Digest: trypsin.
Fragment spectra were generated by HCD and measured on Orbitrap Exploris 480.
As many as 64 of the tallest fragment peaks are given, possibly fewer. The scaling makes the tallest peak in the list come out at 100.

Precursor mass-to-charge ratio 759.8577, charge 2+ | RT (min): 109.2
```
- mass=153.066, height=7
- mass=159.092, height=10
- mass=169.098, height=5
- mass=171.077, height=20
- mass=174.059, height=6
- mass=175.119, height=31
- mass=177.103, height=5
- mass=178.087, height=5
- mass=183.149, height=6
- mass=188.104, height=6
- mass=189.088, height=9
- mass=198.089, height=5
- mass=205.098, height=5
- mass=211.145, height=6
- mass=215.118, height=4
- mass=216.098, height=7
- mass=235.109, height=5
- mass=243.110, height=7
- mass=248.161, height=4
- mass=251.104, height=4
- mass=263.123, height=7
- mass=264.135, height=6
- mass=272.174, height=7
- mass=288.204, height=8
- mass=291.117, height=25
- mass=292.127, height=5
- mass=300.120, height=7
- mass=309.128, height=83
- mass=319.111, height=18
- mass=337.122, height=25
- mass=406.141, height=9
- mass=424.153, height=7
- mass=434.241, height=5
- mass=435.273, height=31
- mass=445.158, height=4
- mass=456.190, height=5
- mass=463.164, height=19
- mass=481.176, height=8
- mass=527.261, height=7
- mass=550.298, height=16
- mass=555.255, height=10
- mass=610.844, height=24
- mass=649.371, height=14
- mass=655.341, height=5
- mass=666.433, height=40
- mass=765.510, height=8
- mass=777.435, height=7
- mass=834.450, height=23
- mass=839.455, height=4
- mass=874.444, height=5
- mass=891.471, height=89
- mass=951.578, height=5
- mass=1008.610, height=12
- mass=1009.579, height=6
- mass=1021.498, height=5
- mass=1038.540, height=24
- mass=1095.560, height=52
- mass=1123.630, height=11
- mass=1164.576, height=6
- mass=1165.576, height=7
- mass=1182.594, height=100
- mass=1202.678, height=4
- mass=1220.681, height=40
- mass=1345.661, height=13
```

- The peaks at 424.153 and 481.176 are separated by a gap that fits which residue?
  The gap comes to 57.023. The residue that fits is glycine (G), residue mass 57.021.

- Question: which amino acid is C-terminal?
  Residue: arginine (R).

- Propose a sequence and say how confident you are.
    (+26.02)-M(+15.99)YSGFGGQVDFIR (confidence 90%)

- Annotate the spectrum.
  - 1182.594: y(11)
- 891.471: y(8)
- 309.128: a(2)
- 1095.560: y(10)
- 175.119: y(1)
- 435.273: y(3)
- 337.122: b(2)
- 1038.540: y(9)
- 834.450: y(7)
- 463.164: b(4)-H2O
- 319.111: b(2)-H2O
- 550.298: y(4)
- 649.371: y(5)
- 1345.661: y(12)
- 406.141: b(3)-H2O
- 288.204: y(2)
- 481.176: b(4)
- 777.435: y(6)
- 424.153: b(3)
- 243.110: int. GGQ
- 1165.576: y(11)-NH3
- 1164.576: y(11)-H2O
- 174.059: b(1)
- 177.103: int. GF-CO
- 874.444: y(8)-NH3
- 205.098: int. GF
- 251.104: int. YS